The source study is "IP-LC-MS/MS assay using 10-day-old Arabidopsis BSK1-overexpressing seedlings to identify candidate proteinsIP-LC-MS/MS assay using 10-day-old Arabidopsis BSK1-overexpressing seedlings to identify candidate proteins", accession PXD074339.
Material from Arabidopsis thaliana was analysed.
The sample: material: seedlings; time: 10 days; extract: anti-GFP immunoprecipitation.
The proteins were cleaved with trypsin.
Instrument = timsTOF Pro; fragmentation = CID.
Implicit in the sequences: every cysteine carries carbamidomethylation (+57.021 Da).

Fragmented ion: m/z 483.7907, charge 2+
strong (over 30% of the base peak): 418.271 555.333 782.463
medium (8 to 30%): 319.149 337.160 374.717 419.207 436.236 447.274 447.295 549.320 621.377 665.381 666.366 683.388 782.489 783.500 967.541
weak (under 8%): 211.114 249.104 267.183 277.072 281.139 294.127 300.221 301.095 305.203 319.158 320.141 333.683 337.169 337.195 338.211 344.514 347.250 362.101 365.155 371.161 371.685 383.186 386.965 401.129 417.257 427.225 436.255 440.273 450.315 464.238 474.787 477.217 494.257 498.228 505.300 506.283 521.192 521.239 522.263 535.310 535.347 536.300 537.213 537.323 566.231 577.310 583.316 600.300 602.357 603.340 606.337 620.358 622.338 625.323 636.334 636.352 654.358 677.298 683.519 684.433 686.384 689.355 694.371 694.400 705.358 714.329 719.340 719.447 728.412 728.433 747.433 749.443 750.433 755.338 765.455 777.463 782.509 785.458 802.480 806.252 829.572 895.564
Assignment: AIVQHAVTK
Assignment confidence: near certain
Bond coverage: 5 of 8; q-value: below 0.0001; Residues the ladder does not order: A1-I2, V7-K9
Peak identities:
y4	418.27
y5	555.33
y6	683.39
y7	782.46
b5	549.32
b6	620.36
y5-H2O	537.32
y6-H2O	665.38
y6-NH3	666.37
y6-NH3++	333.68
b6-H2O	602.36
b6-NH3	603.34
parent-H2O++	474.79
int. VQHA	436.24